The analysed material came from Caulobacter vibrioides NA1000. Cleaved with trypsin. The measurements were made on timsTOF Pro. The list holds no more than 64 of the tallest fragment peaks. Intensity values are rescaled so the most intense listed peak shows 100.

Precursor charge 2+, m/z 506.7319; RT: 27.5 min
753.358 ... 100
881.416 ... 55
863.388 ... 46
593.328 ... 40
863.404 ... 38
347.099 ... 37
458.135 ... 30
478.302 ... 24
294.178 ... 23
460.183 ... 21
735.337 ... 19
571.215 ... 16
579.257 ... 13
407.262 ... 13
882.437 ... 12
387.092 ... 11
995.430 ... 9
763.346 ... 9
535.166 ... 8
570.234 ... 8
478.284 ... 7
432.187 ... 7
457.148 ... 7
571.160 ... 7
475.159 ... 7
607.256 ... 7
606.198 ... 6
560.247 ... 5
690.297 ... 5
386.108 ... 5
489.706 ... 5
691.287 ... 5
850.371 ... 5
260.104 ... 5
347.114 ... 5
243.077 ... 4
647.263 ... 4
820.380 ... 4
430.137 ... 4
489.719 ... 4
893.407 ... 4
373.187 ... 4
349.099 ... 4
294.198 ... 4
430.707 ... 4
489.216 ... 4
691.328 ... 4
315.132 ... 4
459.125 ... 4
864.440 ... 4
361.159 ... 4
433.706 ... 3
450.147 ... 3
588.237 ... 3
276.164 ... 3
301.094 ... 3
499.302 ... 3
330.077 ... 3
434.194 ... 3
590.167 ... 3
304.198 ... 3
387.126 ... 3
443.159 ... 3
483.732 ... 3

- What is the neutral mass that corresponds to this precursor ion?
  It is 1011.449 Da, since (m/z − 1.00728) × 2 gives that value.

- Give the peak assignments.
  * 294.178 = y2
* 407.262 = y3
* 478.302 = y4
* 593.328 = y5
* 753.358 = y6
* 881.416 = y7
* 260.104 = b2
* 535.166 = b4
* 606.198 = b5
* 735.337 = y6-H2O
* 863.404 = y7-H2O
* 243.077 = b2-NH3
* 347.099 = internal C(cam)DA
* 460.183 = internal C(cam)DAL
* 475.159 = internal QC(cam)DA

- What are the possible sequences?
    MQC(cam)DALFK, probability 99%

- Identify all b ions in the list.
  b2, b4 and b5.

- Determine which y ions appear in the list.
  y2, y3, y4, y5, y6 and y7.